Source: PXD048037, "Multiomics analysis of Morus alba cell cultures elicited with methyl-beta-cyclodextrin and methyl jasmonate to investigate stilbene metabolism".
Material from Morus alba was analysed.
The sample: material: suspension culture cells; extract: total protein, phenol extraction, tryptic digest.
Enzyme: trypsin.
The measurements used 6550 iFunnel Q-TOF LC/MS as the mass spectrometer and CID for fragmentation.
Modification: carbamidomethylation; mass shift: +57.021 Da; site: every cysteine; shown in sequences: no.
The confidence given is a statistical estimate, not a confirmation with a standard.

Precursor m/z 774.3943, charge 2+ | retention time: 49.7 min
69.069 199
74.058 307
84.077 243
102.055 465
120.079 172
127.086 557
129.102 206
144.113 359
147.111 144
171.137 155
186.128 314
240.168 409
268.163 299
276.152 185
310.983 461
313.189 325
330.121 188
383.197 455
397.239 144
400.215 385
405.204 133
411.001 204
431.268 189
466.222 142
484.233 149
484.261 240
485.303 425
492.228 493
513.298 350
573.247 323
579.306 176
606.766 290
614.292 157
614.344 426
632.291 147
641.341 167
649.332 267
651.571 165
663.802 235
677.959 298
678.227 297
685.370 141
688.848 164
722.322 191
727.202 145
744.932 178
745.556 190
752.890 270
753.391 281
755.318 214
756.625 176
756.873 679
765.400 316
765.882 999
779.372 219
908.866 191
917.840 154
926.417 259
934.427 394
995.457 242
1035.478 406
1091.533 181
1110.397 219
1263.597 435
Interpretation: K(+43.01)LDLTAEELSEEK 85%; alternatively anything else 15%
Modifications: carbamylation on K1; Theoretical neutral mass: 1546.7726 Da; Precursor mass error: +0.9 ppm; Bonds covered: 10 of 12; Residues whose order the peaks leave open: E7-L9
Peaks accounted for:
ion	m/z
precursor-NH3²⁺	765.882
y4	492.228
imm. E	102.055
b3-NH3	383.197
y11	1263.597
b5	614.344
a4	485.303
y9	1035.478
y8	934.427
b3	400.215
a1	144.113
b4	513.298
b2-NH3	268.163
y1-H2O	129.102
y2	276.152
y12²⁺	688.848
y11²⁺	632.291
y1	147.111
b6	685.370
y3	405.204